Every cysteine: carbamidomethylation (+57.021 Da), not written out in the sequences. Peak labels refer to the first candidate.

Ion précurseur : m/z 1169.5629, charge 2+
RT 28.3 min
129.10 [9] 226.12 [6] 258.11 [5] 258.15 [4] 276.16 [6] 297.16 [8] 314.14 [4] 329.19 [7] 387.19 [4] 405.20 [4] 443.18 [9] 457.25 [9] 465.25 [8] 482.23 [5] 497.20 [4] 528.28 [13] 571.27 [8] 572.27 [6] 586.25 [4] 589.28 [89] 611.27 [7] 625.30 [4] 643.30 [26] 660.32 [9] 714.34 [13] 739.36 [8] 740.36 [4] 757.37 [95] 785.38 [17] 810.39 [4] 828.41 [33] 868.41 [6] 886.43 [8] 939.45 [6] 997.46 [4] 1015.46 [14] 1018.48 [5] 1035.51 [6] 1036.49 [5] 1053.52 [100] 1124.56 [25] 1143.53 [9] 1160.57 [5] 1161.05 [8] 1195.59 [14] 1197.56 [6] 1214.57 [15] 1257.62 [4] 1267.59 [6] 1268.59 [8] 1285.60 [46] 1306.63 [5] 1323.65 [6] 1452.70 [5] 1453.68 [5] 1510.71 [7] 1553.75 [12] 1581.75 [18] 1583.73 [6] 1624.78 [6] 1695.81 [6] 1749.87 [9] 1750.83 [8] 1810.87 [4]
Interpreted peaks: 276.16 y2 +EK, 405.20 y3 +E, 589.28 y5 +PS, 660.32 y6 +A, 757.37 y7 +P, 828.41 y8 +A, 1053.52 y10 +PQ, 1124.56 y11 +A, 1195.59 y12 +A, 1323.65 y13 +Q, 1452.70 y14 +E, 1553.75 y15 +T, 1624.78 y16 +A, 1695.81 y17 +A, 1810.87 y18 +D, 329.19 b3 +KAE, 457.25 b5 +GA, 528.28 b6 +A, 643.30 b7 +D, 714.34 b8 +A, 785.38 b9 +A, 886.43 b10 +T, 1015.46 b11 +E, 1143.53 b12 +Q, 572.27 b12^2, 1214.57 b13 +A, 1285.60 b14 +A, 1510.71 b16 +PQ, 1581.75 b17 +A, 129.10 y1-H2O, 258.15 y2-H2O, 387.19 y3-H2O, 571.27 y5-H2O, 739.36 y7-H2O, 740.36 y7-NH3, 810.39 y8-H2O, 939.45 y9-NH3, 1035.51 y10-H2O, 1036.49 y10-NH3, 1306.63 y13-NH3, 625.30 b7-H2O, 868.41 b10-H2O, 997.46 b11-H2O, 1267.59 b14-H2O, 1268.59 b14-NH3, 1257.62 a14, 1160.57 p-H2O^2, 1161.05 p-NH3^2, 226.12 internal-PQ, 258.11 internal-EQ, 297.16 internal-APQ, 314.14 internal-PSE, 443.18 internal-PSEE, 465.25 internal-PQAPA, 482.23 internal-PAPSE, 611.27 internal-PAPSEE
Candidate sequences:
- KAEGAADAATEQAAPQAPAPSEEK 99%
Modifications: none
Intensity explained: 94%
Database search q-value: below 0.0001
Neutral mass: 2337.111 Da
Stretches of unproven order: K1-E3, G4-A5, P15-Q16, P20-S21, E23-K24

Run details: Sample organism: Oryctolagus cuniculus. Recorded for this sample: material: brain-derived extracellular vesicles. Proteins were digested with trypsin. The experiment used Orbitrap Exploris 240 as its mass spectrometer.